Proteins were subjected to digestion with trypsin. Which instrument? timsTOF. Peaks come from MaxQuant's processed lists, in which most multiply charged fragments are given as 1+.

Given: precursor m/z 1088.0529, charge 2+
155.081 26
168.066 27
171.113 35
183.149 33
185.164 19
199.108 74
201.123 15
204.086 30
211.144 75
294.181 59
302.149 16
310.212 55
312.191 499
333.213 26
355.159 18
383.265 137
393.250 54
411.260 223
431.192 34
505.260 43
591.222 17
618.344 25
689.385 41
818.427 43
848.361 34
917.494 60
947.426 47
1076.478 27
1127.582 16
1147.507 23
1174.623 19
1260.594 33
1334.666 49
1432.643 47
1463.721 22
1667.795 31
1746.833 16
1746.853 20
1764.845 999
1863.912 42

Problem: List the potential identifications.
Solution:
#1 TPLVPGFEC(cam)SGIVEALGDSVK | 99%

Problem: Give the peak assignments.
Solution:
155.081  int PG
171.113  a2+
183.149  int PL-CO
199.108  b2+
211.144  int PL
294.181  b3-H2O+
302.149  int PGF
310.212  int PLV
312.191  b3+
333.213  y3+
383.265  a4+
393.250  b4-H2O+
411.260  b4+
431.192  int PGFE
505.260  y5+
591.222  int PGFEC(cam)
618.344  y6+
689.385  y7+
818.427  y8+
917.494  y9+
1174.623  y12+
1334.666  y13+
1667.795  y16+
1746.833  y17-H2O+
1764.845  y17+
1863.912  y18+

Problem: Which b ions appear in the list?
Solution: b2, b3 and b4.

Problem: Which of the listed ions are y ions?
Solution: y3, y5, y6, y7, y8, y9, y12, y13, y16, y17 and y18.

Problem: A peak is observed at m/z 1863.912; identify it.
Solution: mz=1863.912; ion=y18+; description=the last 18 residues (VPGFECSGIVEALGDSVK), charge 1+